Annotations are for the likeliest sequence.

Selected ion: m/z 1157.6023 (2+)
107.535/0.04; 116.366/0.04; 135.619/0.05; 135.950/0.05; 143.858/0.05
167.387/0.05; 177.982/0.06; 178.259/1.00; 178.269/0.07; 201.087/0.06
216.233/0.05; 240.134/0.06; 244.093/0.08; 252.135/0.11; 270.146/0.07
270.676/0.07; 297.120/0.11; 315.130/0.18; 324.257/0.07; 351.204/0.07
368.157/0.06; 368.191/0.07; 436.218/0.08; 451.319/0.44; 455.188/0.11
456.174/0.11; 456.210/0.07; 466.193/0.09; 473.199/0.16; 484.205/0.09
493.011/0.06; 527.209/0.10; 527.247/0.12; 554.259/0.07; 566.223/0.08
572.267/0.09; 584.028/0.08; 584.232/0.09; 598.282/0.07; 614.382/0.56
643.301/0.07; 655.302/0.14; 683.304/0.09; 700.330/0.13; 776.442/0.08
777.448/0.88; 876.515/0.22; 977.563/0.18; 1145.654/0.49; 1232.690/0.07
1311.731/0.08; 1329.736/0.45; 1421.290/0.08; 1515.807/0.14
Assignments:
  451.319 y1 +K(tmtpro)
  614.382 y2 +Y
  777.448 y3 +Y
  876.515 y4 +V
  977.563 y5 +T
  1145.654 y7 +PA
  1232.690 y8 +S
  1329.736 y9 +P
  1515.807 y11 +GE
  572.267 b6
  643.301 b7 +A
  700.330 b8 +G
  1311.731 y9-H2O
  240.134 b3-H2O
  484.205 b5-NH3
  554.259 b6-H2O
  683.304 b8-NH3
  201.087 int AE
  244.093 int EN
  252.135 int PAT-H2O
  270.146 int PAT
  297.120 int AEN-H2O
  315.130 int AEN
  527.247 int TVYY
Peptide call: VSAENAAGVGEPSPATVYYK(tmtpro)
Estimated probability: 0.99
Molecular formula: C97[13C]7H161N23[15N]2O34
Theoretical neutral mass: 2313.1813 Da
Intensity explained: 60%
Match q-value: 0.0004
From protein: Titin (Ttn, A2ASS6)
Residues: 25682-25701
Organism: Mus musculus
Neutral mass: 2313.190 Da

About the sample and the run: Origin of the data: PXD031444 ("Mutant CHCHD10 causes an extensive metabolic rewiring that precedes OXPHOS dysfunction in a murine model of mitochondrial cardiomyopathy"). The biological material was derived from Mus musculus. The sample: material: heart. Protease used: trypsin. Spectra were acquired by HCD fragmentation; the instrument was Orbitrap Fusion Lumos.